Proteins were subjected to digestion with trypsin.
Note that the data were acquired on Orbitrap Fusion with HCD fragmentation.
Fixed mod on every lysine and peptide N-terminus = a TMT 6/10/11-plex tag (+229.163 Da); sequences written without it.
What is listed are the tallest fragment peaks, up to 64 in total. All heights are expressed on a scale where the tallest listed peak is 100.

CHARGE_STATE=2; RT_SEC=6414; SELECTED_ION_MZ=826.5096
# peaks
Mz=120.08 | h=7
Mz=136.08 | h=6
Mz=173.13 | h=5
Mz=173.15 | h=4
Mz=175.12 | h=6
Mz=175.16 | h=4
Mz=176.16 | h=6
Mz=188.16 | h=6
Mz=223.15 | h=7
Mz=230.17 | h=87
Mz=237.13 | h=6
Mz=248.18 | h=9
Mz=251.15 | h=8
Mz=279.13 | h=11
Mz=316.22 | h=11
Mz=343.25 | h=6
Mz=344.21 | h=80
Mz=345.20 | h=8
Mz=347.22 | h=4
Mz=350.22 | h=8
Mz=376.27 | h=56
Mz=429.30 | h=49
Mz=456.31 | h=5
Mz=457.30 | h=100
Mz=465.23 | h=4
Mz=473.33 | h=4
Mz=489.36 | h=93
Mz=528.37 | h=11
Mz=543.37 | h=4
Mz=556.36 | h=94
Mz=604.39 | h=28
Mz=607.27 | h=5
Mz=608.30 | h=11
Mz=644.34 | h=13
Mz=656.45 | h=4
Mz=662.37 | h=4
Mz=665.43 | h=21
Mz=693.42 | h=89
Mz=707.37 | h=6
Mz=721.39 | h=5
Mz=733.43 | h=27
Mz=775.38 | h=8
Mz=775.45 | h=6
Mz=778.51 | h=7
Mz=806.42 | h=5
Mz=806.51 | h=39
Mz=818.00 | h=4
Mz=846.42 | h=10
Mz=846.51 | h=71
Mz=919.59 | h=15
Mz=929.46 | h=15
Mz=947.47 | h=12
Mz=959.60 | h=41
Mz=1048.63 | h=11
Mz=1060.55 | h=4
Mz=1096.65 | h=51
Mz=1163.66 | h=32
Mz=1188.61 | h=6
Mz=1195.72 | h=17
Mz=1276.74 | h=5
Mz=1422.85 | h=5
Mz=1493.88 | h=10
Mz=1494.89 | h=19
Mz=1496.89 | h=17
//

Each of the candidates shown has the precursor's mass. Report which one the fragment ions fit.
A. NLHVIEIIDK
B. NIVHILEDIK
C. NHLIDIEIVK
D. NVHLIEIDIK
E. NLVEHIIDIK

The peptide is NIVHILEDIK (B). Compare the matched b and y ions: 11 for A, 17 for B, 3 for C, 11 for D and 11 for E.

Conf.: high, 99%
Interpreted peaks: internal-HI-CO = 223.15, whole tag = 230.17, internal-VH = 237.13, internal-HI = 251.15, a1 = 316.22, b1 = 344.21, internal-IVH = 350.22, y1 = 376.27, a2 = 429.30, b2 = 457.30, y2 = 489.36, a3 = 528.37, b3 = 556.36, y3 = 604.39, a4 = 665.43, b4 = 693.42, y4 = 733.43, a5 = 778.51, b5 = 806.51, precursor-NH3^2 = 818.00, y5 = 846.51, b6 = 919.59, y6 = 959.60, b7 = 1048.63, y7 = 1096.65, b8 = 1163.66, y8 = 1195.72, b9 = 1276.74